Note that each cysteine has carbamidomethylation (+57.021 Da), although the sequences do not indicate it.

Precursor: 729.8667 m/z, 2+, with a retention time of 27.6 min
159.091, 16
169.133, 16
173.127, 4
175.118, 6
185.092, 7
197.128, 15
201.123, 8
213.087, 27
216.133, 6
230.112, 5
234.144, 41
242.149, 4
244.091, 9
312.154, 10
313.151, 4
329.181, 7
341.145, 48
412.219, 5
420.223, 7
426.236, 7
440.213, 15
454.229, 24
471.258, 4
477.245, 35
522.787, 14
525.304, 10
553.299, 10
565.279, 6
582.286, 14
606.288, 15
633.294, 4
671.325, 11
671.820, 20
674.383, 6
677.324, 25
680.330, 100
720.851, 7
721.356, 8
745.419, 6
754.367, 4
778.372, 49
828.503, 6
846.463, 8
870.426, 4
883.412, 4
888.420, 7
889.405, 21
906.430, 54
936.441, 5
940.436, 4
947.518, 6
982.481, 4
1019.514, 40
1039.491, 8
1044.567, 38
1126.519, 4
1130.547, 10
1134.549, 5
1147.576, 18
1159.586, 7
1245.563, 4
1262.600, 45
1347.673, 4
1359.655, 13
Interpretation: VPDQLQTAEGWSK
Confidence: 0.99
Modifications: none
Formula: C64H99N17O22
Error: +2.6 ppm
Intensity explained: 80%
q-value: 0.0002
Order taken from the database: S12-K13
Peak identities:
- 159.091: Imm-W
- 169.133: a(2)
- 185.092: internal-PD-CO
- 197.128: b(2)
- 213.087: internal-PD
- 216.133: y(2)-H2O
- 230.112: internal-QT
- 234.144: y(2)
- 242.149: internal-QL
- 244.091: internal-DQ
- 312.154: b(3)
- 341.145: internal-PDQ
- 412.219: a(4)
- 420.223: y(3)
- 440.213: b(4)
- 454.229: internal-PDQL
- 471.258: internal-QLQT
- 477.245: y(4)
- 525.304: a(5)
- 553.299: b(5)
- 582.286: internal-PDQLQ
- 606.288: y(5)
- 671.325: y(12)-H2O^2
- 671.820: y(12)-NH3^2
- 677.324: y(6)
- 680.330: y(12)^2
- 721.356: precursor-NH3^2
- 778.372: y(7)
- 888.420: y(8)-H2O
- 889.405: y(8)-NH3
- 906.430: y(8)
- 982.481: b(9)
- 1019.514: y(9)
- 1130.547: y(10)-NH3
- 1147.576: y(10)
- 1245.563: y(11)-NH3
- 1262.600: y(11)
- 1359.655: y(12)

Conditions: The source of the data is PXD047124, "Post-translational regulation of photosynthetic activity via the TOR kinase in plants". The sample is from Nicotiana benthamiana. Conditions of this sample: material: leaf; treatment: biotin labelling; time: 30 min; extract: streptavidin enrichment of biotinylated proteins. Proteolysis was carried out with trypsin. Acquisition: HCD on Q Exactive.